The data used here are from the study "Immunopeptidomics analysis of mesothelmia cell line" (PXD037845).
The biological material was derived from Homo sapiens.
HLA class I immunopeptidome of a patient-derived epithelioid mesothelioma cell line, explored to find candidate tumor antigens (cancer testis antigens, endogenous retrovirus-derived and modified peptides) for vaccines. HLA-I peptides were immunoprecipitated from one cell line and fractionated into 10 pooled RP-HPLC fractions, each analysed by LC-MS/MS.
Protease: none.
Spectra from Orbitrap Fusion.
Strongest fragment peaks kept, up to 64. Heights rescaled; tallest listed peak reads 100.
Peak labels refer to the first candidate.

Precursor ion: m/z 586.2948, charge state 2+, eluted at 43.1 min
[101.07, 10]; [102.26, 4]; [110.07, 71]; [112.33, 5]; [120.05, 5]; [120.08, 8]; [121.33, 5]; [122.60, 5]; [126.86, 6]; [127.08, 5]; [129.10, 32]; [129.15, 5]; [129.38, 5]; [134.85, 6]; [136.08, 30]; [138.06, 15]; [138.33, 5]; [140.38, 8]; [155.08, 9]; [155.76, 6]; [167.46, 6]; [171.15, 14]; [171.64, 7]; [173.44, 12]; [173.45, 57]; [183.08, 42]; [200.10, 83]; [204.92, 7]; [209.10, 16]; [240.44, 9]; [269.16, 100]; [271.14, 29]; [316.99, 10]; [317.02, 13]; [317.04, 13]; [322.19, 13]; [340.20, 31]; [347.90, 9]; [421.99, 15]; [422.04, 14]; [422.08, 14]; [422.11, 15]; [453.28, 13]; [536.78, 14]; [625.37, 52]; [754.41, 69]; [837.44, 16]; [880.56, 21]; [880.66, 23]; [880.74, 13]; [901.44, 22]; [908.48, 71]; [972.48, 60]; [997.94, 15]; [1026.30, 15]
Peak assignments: [(101.07, "imm Q"), (110.07, "imm H"), (183.08, "b2-NH3"), (200.10, "b2"), (209.10, "internal AH"), (269.16, "y2"), (271.14, "b3"), (322.19, "y3-H2O"), (340.20, "y3"), (453.28, "y4"), (625.37, "y6"), (754.41, "y7"), (901.44, "y8"), (908.48, "y9-CH4SO"), (972.48, "y9")]
Match: AQAM(ox)ETALAHL (99%)
Modifications: oxidation on M4
Calculated monoisotopic mass: 1170.5703 Da
Precursor mass error: +4.0 ppm
Intensity explained: 58%
Backbone bonds with an ion: 7 of 10
Precursor neutral mass: 1170.575 Da
Order taken from the database: A1-Q2, T6-A7, H10-L11